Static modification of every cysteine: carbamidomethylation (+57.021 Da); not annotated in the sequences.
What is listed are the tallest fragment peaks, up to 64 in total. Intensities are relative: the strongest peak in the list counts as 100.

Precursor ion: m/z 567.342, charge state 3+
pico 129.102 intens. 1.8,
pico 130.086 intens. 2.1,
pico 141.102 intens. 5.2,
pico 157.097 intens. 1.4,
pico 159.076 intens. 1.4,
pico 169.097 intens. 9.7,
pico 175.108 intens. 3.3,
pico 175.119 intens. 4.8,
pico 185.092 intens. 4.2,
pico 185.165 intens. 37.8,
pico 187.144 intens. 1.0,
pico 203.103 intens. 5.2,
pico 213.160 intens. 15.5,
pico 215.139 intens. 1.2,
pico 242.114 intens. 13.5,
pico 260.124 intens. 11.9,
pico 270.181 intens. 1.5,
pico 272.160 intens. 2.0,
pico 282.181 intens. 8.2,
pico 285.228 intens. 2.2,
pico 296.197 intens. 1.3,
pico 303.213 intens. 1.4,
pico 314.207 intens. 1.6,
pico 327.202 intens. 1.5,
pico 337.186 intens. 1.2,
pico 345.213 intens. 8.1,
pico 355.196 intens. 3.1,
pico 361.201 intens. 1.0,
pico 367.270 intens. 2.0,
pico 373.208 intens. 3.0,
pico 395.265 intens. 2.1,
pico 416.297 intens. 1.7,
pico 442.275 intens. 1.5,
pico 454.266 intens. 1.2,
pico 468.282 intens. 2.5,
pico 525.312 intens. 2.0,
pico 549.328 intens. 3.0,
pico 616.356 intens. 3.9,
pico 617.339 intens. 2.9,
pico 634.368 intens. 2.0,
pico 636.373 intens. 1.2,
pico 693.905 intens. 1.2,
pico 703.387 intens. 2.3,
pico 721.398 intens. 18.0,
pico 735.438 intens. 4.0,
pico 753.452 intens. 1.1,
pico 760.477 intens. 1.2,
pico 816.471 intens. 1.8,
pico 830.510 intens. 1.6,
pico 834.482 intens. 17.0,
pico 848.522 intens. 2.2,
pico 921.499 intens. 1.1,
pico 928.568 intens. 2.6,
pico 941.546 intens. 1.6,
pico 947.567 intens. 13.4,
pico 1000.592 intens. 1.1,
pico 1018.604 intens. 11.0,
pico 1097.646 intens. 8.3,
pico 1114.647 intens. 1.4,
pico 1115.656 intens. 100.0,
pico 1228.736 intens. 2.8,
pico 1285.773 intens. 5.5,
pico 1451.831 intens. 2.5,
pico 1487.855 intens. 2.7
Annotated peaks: {"1115.66": "y9", "185.17": "a2", "721.40": "y5", "834.48": "y6", "213.16": "b2", "242.11": "internal TTG-H2O", "947.57": "y7", "260.12": "internal TTG", "1018.60": "y8", "169.10": "internal PA", "1097.65": "y9-H2O", "282.18": "internal LPA", "1285.77": "y11", "203.10": "internal TT", "141.10": "internal PA-CO", "175.12": "y1", "185.09": "internal TT-H2O", "735.44": "b8-H2O", "616.36": "y4-H2O", "175.11": "internal TT-CO", "373.21": "internal LTTG", "549.33": "y9-H2O²⁺", "617.34": "y4-NH3", "1228.74": "y10", "1487.86": "y13", "703.39": "y5-H2O", "848.52": "b9-H2O", "395.27": "internal LPAL", "634.37": "y4", "272.16": "internal TGL", "816.47": "y6-H2O", "416.30": "y3", "314.21": "b3", "159.08": "internal TG", "303.21": "y2", "296.20": "b3-H2O", "454.27": "b5-H2O", "693.91": "y12²⁺", "215.14": "internal LT", "753.45": "b8", "1000.59": "y8-H2O", "187.14": "internal LT-CO", "361.20": "y5²⁺"}
Putative peptide: VLTTGLPALISW(+31.99)IKR (0.90)
Formula: C79H134N20O21 | Theoretical neutral mass: 1699.0032 Da | Explained intensity: 89% | Bonds covered: 13 of 14 | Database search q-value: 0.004 | Protein: Melittin (MELT, P01501) | Residues: 51-65 | Neutral mass: 1699.004 Da

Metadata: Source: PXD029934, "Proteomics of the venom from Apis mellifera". Sample origin: Apis mellifera. Experimental condition: material: crude venom. Digestion was done with trypsin. The measurements were made on Q Exactive HF-X.